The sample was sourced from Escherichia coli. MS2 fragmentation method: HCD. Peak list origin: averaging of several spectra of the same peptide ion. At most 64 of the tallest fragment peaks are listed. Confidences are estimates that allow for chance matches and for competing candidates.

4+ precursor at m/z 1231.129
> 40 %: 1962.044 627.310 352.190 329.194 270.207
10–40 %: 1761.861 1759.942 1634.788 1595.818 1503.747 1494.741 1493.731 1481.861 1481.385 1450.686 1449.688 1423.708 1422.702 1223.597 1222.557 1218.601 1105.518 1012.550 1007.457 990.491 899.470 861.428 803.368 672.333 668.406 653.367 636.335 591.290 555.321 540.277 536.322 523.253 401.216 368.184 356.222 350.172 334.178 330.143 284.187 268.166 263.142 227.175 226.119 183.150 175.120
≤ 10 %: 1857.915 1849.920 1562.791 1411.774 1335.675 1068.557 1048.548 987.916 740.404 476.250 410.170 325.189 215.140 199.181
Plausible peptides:
1. TNNPLIPQSKLPQLGTTIFTQMSALAQQHQAIN(deam)LSQGFPDFDGPR [fairly confident]
Modifications: deamidation on N33 | Chemical formula: C218H342N60O68S | Theoretical neutral mass: 4920.4869 Da | Explained intensity: 28% | Bonds covered: 11 of 44 | Protein: Methionine aminotransferase (ybdL, P77806) | Position in protein: 2-46 | Protein's organism: Escherichia coli | Residues whose order the peaks leave open: T1-N3, P4-L5, P7-Q30, A31-I32, N33-L34, S35-Q36, G37-F38, P39-D40, F41-D42, G43-P44
Ion assignments:
175.120,y(1)
325.189,int. NPL
329.194,y(3)
330.143,b(3)
410.170,b(4)-NH3
523.253,b(5)-NH3
540.277,b(5)
591.290,y(5)
636.335,b(6)-NH3
653.367,b(6)
803.368,y(7)
1007.457,y(9)
1105.518,y(20)-NH3 2+
1222.557,y(11)
1423.708,y(39) 3+
1450.686,y(13)
1494.741,y(27)-NH3 2+
1634.788,y(15)
1849.920,y(34)-NH3 2+